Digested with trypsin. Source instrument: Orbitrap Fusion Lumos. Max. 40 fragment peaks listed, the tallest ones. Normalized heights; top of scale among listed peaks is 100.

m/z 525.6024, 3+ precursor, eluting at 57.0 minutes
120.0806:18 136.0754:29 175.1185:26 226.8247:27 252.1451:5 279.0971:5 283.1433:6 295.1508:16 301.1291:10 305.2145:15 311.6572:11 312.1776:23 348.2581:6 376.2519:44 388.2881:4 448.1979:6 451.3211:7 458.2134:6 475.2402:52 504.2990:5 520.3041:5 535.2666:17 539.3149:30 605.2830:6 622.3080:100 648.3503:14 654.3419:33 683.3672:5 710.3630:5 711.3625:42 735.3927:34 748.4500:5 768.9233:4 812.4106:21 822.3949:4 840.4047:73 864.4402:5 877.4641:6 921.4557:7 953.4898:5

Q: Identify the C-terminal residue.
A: Arginine (R).

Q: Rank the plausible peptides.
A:
1) [TMTpro]-AYDGEIFYHR (prob. 99%)

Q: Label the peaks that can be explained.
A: {"imm F": 120.0806, "imm Y": 136.0754, "y1": 175.1185, "internal YD": 279.0971, "y2-NH3": 295.1508, "internal YH": 301.1291, "whole tag": 305.2145, "y4++": 311.6572, "y2": 312.1776, "a1": 348.2581, "b1": 376.2519, "internal FYH": 448.1979, "y3-NH3": 458.2134, "y3": 475.2402, "b2": 539.3149, "y4-NH3": 605.2830, "y4": 622.3080, "b3": 654.3419, "a4": 683.3672, "b4": 711.3625, "y5": 735.3927, "a5": 812.4106, "b5-H2O": 822.3949, "b5": 840.4047, "y6": 864.4402, "y7": 921.4557, "b6": 953.4898}

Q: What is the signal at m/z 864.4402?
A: The peak at m/z 864.4402 is assigned to y6, which represents the last 6 residues (EIFYHR), charge 1+.

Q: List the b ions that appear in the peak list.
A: b1, b2, b3, b4, b5 and b6.

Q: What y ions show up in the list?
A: y1, y2, y3, y4, y5, y6 and y7.

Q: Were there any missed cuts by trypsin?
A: Missed sites: 0.